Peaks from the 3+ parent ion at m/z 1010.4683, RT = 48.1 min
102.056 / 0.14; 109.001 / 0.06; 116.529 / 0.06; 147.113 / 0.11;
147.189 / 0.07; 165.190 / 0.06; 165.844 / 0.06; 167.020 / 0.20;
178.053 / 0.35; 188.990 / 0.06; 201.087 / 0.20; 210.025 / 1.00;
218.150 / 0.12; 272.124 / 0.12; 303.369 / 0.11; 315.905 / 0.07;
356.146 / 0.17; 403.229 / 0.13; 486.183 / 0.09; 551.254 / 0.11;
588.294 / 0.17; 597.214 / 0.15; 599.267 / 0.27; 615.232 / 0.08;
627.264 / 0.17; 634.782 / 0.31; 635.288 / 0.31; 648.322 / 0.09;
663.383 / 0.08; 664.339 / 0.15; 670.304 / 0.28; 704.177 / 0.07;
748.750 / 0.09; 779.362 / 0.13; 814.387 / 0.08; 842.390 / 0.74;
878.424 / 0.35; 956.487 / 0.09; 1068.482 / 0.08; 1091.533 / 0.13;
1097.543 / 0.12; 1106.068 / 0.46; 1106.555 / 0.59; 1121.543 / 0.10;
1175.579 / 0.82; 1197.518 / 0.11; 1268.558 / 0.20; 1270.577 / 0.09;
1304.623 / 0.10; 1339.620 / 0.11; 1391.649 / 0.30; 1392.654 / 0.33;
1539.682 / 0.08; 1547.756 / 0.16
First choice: TN(-17.03)GETEKVPEEAAEAVSEPTVTETAEEAK (confidence 70%); or something else (confidence 30%)
Observed mass: 3028.383 Da
Annotation: 1175.579 -> y11 | 842.390 -> b8 | 1392.654 -> y13 M+1 | 635.288 -> b12^2 M+1 | 634.782 -> b12^2 | 1391.649 -> y13 | 670.304 -> b13^2 | 599.267 -> b11^2 | 201.087 -> internal EA | 1268.558 -> b12 | 627.264 -> internal PEEAAE | 356.146 -> internal PEE | 588.294 -> y11^2 | 597.214 -> b6-H2O | 102.056 -> immonium E | 218.150 -> y2 | 272.124 -> internal EAA | 1197.518 -> b11 | 147.113 -> y1 | 1304.623 -> y12 | 648.322 -> y6 | 486.183 -> b5 | 1068.482 -> b10 | 615.232 -> b6 | 1539.682 -> b15

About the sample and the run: The peptides come from proteins digested with trypsin. Spectra were acquired by HCD fragmentation; the instrument was Q Exactive.